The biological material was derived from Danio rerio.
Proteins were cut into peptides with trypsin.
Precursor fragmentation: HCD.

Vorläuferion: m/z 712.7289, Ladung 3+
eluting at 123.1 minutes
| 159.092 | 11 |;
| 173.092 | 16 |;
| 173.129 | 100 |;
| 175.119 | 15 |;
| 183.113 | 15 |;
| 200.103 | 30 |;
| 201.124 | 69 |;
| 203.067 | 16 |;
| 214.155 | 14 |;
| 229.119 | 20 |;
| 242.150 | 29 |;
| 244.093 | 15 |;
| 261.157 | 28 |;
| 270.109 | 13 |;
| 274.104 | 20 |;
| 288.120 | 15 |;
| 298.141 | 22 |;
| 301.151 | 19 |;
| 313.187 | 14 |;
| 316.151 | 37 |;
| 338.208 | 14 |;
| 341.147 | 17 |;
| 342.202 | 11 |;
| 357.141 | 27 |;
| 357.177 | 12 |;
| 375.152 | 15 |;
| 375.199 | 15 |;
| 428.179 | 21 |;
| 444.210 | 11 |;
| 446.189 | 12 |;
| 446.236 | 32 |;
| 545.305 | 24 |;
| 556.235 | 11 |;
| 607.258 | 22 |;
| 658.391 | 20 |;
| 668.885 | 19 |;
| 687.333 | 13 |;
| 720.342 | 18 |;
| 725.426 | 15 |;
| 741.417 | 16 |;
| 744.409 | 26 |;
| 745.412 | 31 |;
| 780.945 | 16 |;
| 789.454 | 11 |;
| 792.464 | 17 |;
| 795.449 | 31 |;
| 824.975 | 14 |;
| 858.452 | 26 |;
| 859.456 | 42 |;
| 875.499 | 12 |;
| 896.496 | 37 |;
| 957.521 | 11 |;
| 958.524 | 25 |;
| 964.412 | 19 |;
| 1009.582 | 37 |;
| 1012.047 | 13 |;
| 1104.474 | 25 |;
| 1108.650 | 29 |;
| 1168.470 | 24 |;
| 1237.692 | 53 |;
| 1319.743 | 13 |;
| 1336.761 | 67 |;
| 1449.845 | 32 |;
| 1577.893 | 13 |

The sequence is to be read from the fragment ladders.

For the precursor at m/z 712.7289 in charge state 3+, the neutral mass is 2135.165 Da.

y series, C-terminal residue first, counted from water plus a proton (19.018):
y2 261.157: +242.139 = a gap consistent with E + L/I, or K + N
y3 375.199: +114.042 = N
y4 446.236: +71.037 = A
y5 545.305: +99.069 = V
y6 658.391: +113.086 = L/I
y7 795.449: +137.058 = H
y8 896.496: +101.047 = T
y9 1009.582: +113.086 = L/I
y10 1108.650: +99.068 = V
y11 1237.692: +129.042 = E
y12 1336.761: +99.069 = V
y13 1449.845: +113.084 = L/I
y14 1577.893: +128.048 = Q
From the end of the y ladder to the whole peptide (MH+): 558.28 = an unread stretch

Start at 1.007 (a proton) and follow the b series from the N-terminus:
b2 201.124: +200.117 = a gap consistent with L/I + S, or T + V
b3 316.151: +115.027 = D
b? 687.333: +371.182 = an unread stretch

Between the cleavages of b 316.151 and y 1577.893, by the precursor mass: 243.14 = a gap consistent with D + K, or R + S

From these steps alone: [gap 200.117]D[gap 243.14]QLVEVLTHLVAN[gap 242.139]. L is written for L/I.

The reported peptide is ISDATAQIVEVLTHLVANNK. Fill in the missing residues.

200.117 Da is IS, whose residues add up to 200.116.
243.14 Da is ATA, whose residues add up to 243.122.
242.139 Da is NK, whose residues add up to 242.138.
Total: 2135.159 Da calculated, 2135.165 Da from the precursor.

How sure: 99%
Assigned peaks: [(173.092, "int(AT)"), (173.129, "a2"), (183.113, "b2-H2O"), (200.103, "int(AQ)"), (201.124, "b2"), (203.067, "int(SD)"), (214.155, "int(QI-CO)"), (229.119, "int(VE)"), (242.150, "int(QI)"), (261.157, "y2"), (270.109, "int(DAT-H2O)"), (274.104, "int(SDA)"), (288.120, "int(DAT)"), (298.141, "b3-H2O"), (301.151, "int(TAQ)"), (313.187, "int(AQI)"), (316.151, "b3"), (342.202, "int(IVE)"), (375.152, "int(SDAT)"), (375.199, "y3"), (446.236, "y4"), (545.305, "y5"), (658.391, "y6"), (668.885, "y12++"), (687.333, "b7"), (725.426, "y13++"), (780.945, "y14-NH3++"), (789.454, "y14++"), (795.449, "y7"), (824.975, "y15++"), (875.499, "y16++"), (896.496, "y8"), (1009.582, "y9"), (1012.047, "y19++"), (1108.650, "y10"), (1237.692, "y11"), (1319.743, "y12-NH3"), (1336.761, "y12"), (1449.845, "y13"), (1577.893, "y14")]